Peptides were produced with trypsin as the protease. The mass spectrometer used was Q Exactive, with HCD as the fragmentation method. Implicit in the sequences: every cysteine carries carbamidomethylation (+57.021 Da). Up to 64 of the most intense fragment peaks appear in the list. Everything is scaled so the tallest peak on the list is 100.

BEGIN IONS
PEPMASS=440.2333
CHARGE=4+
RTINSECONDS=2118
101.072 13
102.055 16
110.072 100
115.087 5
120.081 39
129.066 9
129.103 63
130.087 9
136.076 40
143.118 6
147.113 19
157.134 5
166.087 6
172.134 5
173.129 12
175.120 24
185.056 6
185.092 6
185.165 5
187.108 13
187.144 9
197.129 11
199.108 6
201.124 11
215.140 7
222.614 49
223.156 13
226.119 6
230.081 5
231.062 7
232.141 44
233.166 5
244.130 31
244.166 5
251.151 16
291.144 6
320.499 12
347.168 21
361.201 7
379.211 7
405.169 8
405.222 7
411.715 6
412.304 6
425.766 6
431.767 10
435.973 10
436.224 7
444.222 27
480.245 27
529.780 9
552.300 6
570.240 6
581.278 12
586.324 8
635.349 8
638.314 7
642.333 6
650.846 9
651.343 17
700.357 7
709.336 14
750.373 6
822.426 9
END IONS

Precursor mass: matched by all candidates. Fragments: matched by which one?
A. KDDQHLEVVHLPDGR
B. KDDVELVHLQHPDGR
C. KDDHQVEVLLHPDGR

B, i.e. KDDVELVHLQHPDGR. How many b and y ions does each candidate match? 6 for A, 17 for B and 8 for C.

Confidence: 99%
Peak identities: {"y1": 175.120, "y2": 232.141, "y3": 347.168, "y4": 444.222, "y4^2": 222.614, "y5": 581.278, "y5^2": 291.144, "y6": 709.336, "y7": 822.426, "y7^2": 411.715, "y8^2": 480.245, "y8^3": 320.499, "y9^2": 529.780, "y10^2": 586.324, "y11^2": 650.846, "b2": 244.130, "b6": 700.357, "y11-NH3^2": 642.333, "b2-H2O": 226.119, "b5-NH3": 570.240, "prec-NH3^4": 435.973, "HL-CO internal": 223.156, "DD internal": 231.062, "HL internal": 251.151, "HLQ internal": 379.211, "imm Q": 101.072, "imm E": 102.055, "imm H": 110.072, "prec-NH3^4+i": 436.224}